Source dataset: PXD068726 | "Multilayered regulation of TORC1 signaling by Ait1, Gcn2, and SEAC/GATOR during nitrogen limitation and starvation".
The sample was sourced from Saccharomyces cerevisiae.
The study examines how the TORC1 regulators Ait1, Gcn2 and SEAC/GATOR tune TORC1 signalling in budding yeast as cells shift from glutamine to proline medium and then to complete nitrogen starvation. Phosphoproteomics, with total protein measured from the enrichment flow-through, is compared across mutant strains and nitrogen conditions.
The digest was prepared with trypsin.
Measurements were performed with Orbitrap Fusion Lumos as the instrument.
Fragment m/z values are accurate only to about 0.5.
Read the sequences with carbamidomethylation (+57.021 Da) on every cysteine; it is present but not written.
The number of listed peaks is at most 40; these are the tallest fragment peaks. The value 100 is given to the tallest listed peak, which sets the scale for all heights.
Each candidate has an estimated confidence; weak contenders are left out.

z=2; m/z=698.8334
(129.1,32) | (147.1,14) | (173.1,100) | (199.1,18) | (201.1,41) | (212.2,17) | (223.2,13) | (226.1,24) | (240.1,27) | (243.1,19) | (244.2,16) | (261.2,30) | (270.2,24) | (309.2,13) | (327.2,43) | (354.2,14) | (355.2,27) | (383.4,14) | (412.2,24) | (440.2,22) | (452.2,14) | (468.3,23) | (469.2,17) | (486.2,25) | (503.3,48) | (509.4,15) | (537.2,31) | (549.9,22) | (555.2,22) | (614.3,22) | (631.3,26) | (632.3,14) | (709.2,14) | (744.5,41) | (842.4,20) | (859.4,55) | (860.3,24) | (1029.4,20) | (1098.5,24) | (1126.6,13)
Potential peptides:
#1 SLS(+79.97)GLDLQNQNK | almost certain, 98%
Calculated mass: 1395.6395 Da; Intensity explained: 63%; Bond coverage: 7 of 11; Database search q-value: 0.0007; Neutral mass: 1395.652 Da; Order taken from the database: S1-L2, S3-L5, N9-Q10
Peak annotations:
(129.1,32) y1-H2O | (147.1,14) y1 | (173.1,100) a2 | (199.1,18) n/a | (201.1,41) b2 | (212.2,17) n/a | (223.2,13) n/a | (226.1,24) n/a | (240.1,27) n/a | (243.1,19) y2-H2O | (244.2,16) n/a | (261.2,30) y2 | (270.2,24) b3-H3PO4 | (309.2,13) n/a | (327.2,43) b4-H3PO4 | (354.2,14) n/a | (355.2,27) n/a | (383.4,14) n/a | (412.2,24) n/a | (440.2,22) b5-H3PO4 | (452.2,14) n/a | (468.3,23) n/a | (469.2,17) n/a | (486.2,25) y4-NH3 | (503.3,48) y4 | (509.4,15) n/a | (537.2,31) n/a | (549.9,22) y10-H3PO4(2+) | (555.2,22) n/a | (614.3,22) y5-NH3 | (631.3,26) y5 | (632.3,14) y5 iso1 | (709.2,14) n/a | (744.5,41) y6 | (842.4,20) y7-NH3 | (859.4,55) y7 | (860.3,24) y7 iso1 | (1029.4,20) n/a | (1098.5,24) y10-H3PO4 | (1126.6,13) n/a